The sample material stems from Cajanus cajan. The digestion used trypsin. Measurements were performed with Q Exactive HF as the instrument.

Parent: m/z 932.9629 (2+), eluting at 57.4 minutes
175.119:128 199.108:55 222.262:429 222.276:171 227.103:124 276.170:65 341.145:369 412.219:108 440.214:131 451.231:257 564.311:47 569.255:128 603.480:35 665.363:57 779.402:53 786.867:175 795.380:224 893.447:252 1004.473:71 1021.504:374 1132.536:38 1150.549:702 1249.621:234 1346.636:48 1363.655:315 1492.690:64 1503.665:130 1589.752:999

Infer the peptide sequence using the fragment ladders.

Since the precursor at m/z 932.9629 has charge 2+, its neutral mass is 1863.911 Da.

From the C-terminus, the y series, with water plus one proton (19.018) as its origin:
y1 175.119: +156.101 = R
y3 451.231: +276.112 = maybe E + F; order not shown
y4 564.311: +113.080 = L/I
y5 665.363: +101.052 = T
y6 779.402: +114.039 = N
y7 893.447: +114.045 = N
y8 1021.504: +128.057 = Q
y9 1150.549: +129.045 = E
y10 1249.621: +99.072 = V
y11 1363.655: +114.034 = N
y12 1492.690: +129.035 = E
y13 1589.752: +97.062 = P
The last y ion falls 275.17 short of MH+, which corresponds to maybe F + K; order not shown

Together the steps give [275.17]PENVEQNNTL[276.112]R, with each open stretch written as its mass. Leu and Ile weigh the same, so both are written L.

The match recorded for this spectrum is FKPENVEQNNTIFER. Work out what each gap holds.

275.17 Da is FK, whose residues add up to 275.163.
276.112 Da is FE, whose residues add up to 276.111.
Peptide mass: 1863.912 Da (calculated).

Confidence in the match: 99%
Peak identities: {"175.119": "y1", "451.231": "y3", "564.311": "y4", "665.363": "y5", "779.402": "y6", "893.447": "y7", "1021.504": "y8", "1150.549": "y9", "1249.621": "y10", "1363.655": "y11", "1492.690": "y12", "1589.752": "y13", "795.380": "y13++", "276.170": "b2", "1004.473": "y8-NH3", "1132.536": "y9-H2O", "1346.636": "y11-NH3", "786.867": "y13-NH3++", "199.108": "int(PE-CO)", "227.103": "int(PE)", "341.145": "int(PEN)", "440.214": "int(PENV)", "569.255": "int(PENVE)"}